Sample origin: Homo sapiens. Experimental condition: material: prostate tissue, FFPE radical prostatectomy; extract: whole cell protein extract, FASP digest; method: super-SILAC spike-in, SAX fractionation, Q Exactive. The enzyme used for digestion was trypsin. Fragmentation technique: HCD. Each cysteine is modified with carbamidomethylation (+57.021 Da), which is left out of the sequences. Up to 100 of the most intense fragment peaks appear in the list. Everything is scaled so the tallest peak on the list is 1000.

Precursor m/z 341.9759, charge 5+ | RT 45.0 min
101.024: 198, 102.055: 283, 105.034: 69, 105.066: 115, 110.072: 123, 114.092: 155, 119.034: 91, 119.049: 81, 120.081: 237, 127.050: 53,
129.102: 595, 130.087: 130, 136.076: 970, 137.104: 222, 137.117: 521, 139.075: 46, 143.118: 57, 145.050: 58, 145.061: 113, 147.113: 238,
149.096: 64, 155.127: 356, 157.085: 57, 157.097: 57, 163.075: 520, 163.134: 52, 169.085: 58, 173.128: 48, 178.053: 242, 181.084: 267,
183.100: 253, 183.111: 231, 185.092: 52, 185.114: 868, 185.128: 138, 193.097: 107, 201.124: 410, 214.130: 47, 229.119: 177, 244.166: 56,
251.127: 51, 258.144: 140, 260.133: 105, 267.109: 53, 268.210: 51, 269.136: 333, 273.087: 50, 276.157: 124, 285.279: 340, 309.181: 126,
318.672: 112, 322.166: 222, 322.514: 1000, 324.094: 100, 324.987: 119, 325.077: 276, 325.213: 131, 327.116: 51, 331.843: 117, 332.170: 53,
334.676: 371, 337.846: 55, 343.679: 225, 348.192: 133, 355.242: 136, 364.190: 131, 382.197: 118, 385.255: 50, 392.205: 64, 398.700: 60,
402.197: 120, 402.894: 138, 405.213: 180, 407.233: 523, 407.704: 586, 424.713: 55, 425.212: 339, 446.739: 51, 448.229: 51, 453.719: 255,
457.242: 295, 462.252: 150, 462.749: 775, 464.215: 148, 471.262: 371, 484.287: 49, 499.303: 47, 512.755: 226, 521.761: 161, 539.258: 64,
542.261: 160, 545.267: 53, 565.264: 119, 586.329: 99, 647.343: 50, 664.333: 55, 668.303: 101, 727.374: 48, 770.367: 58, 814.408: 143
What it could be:
* TKDGYVEVSGKHEEK, confident, 99%
Mods: none | Theoretical neutral mass: 1704.8319 Da | Explained intensity: 26% | Cleavages seen: 9 of 14 | Protein: Heat shock protein beta-8 (HSPB8, Q9UJY1) | Species: Homo sapiens
Interpreted peaks: 102.055 Imm-E, 110.072 Imm-H, 129.102 y1-H2O, 130.087 y1-NH3, 136.076 Imm-Y, 147.113 y1, 258.144 y2-H2O, 276.157 y2, 364.190 y6(2+), 398.700 y7-H2O(2+), 402.197 b4, 407.704 y7(2+), 457.242 y8(2+), 464.215 int(KDGY), 512.755 y9-H2O(2+), 521.761 y9(2+), 542.261 y4, 565.264 b5, 664.333 b6, 727.374 y6, 814.408 y7